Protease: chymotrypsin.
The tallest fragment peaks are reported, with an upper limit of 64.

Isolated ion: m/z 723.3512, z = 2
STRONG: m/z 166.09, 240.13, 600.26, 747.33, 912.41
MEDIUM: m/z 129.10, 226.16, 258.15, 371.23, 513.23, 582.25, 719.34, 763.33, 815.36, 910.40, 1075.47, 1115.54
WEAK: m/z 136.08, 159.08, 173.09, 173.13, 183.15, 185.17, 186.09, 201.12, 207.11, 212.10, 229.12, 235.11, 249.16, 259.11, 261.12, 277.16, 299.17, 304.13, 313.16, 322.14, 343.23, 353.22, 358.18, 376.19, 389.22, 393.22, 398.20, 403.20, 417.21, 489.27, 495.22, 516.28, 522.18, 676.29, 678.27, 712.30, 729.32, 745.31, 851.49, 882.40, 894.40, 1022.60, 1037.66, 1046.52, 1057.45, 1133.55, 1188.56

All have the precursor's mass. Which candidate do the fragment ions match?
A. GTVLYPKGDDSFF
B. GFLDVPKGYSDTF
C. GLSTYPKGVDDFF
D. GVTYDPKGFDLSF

Result: A, GTVLYPKGDDSFF.

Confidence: 0.99
Identified fragments: 166.09 [y1 +F] | 313.16 [y2 +F] | 815.36 [y7] | 912.41 [y8 +P] | 1075.47 [y9 +Y] | 1188.56 [y10 +L] | 159.08 [b2 +GT] | 258.15 [b3 +V] | 371.23 [b4 +L] | 1046.52 [b10] | 1133.55 [b11 +S] | 894.40 [y8-H2O] | 240.13 [b3-H2O] | 353.22 [b4-H2O] | 516.28 [b5-H2O] | 1115.54 [b11-H2O] | 343.23 [a4] | 173.13 [internal-TV-CO] | 201.12 [internal-TV] | 207.11 [internal-SF-CO] | 226.16 [internal-PK] | 235.11 [internal-SF] | 249.16 [internal-LY-CO] | 261.12 [internal-YP] | 277.16 [internal-LY] | 389.22 [internal-YPK] | 398.20 [internal-PKGD] | 513.23 [internal-PKGDD] | 600.26 [internal-PKGDDS] | 136.08 [imm. Y]